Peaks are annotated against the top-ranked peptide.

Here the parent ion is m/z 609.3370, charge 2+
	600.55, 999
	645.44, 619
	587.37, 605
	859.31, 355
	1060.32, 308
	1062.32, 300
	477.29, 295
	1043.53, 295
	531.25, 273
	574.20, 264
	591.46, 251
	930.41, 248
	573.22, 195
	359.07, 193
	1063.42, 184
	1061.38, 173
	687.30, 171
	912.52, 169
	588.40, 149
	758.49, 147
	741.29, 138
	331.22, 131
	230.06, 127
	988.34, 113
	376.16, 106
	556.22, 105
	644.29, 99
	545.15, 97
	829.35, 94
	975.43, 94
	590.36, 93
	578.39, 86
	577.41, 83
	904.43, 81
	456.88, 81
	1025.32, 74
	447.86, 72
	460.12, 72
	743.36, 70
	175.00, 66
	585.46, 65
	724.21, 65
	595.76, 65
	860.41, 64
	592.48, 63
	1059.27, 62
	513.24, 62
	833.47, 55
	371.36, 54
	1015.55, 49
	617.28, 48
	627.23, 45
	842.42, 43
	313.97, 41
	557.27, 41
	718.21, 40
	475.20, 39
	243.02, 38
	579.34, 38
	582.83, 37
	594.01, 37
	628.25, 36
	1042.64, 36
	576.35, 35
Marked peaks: 600.55 is p-H2O 2+, 645.44 is b4, 859.31 is y8, 1043.53 is b8, 574.20 is b3, 930.41 is b7, 573.22 is y5, 359.07 is b1, 912.52 is b7-H2O, 758.49 is y7, 741.29 is y7-NH3, 331.22 is a1, 556.22 is b3-H2O or y5-NH3, 644.29 is y6, 829.35 is b6, 460.12 is b2, 175.00 is y1, 724.21 is b5-H2O, 860.41 is y8 isotope, 1015.55 is a8, 617.28 is a4, 842.42 is y8-NH3
Candidate peptides:
- (+229.16)-ETNAPSTIR 0.99
Mods: a TMT 6/10/11-plex tag on the N-terminus | Molecular formula: C48[13C]4H89N14[15N]O18 | Error: -1.6 ppm | Share of listed intensity explained: 48% | Source protein: Keratin, type I cytoskeletal 20 (Krt20, Q9D312) | Protein positions: 114-122 | Protein's organism: Mus musculus | Precursor neutral mass: 1216.659 Da | Residues the ladder does not order: P5-S6

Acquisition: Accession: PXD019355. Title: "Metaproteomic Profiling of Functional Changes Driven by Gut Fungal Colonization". This sample is of Mus musculus origin. Conditions of this sample: material: jejunal tissue. Peptides were produced with trypsin as the protease. Instrument: Orbitrap Fusion Lumos; fragmentation: CID. Fragment tolerance: 0.5 m/z.